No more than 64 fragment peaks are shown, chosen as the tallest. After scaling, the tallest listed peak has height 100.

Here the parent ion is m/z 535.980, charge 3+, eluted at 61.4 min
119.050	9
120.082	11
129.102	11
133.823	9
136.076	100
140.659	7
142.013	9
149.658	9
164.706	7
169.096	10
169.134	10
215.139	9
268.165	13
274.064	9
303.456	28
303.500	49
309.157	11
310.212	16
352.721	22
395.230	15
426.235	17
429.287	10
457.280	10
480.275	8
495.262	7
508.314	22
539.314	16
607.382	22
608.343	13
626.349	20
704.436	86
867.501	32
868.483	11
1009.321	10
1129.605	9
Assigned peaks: y3 at 395.23, y4 at 508.31, y5 at 607.38, y6 at 704.44, y6^2 at 352.72, y7 at 867.50, b7 at 626.35, y1-H2O at 129.10, b7-H2O at 608.34, internal PA at 169.10, internal PAV at 268.17, internal PVL at 310.21, internal PAVSA at 426.24, internal PVLF at 457.28, imm(F) at 120.08, imm(Y) at 136.08
Match: LSPAVSAIYPVLFTK
Est. probability: 0.90
PTMs: none
Theoretical neutral mass: 1604.9178 Da
Intensity explained: 64%
Cleavages seen: 6 of 14
Protein match: LD27185p (GstO2, Q7K206)
Protein's organism: Drosophila melanogaster
Precursor neutral mass: 1604.918 Da

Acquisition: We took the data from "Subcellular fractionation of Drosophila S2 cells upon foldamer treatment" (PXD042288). The sample under study is from Drosophila melanogaster. Experimental condition: material: cultured cells; medium: Schneider's Drosophila medium; time: 48 h. Digestion: trypsin. Spectra were acquired by HCD fragmentation; the instrument was Q Exactive HF.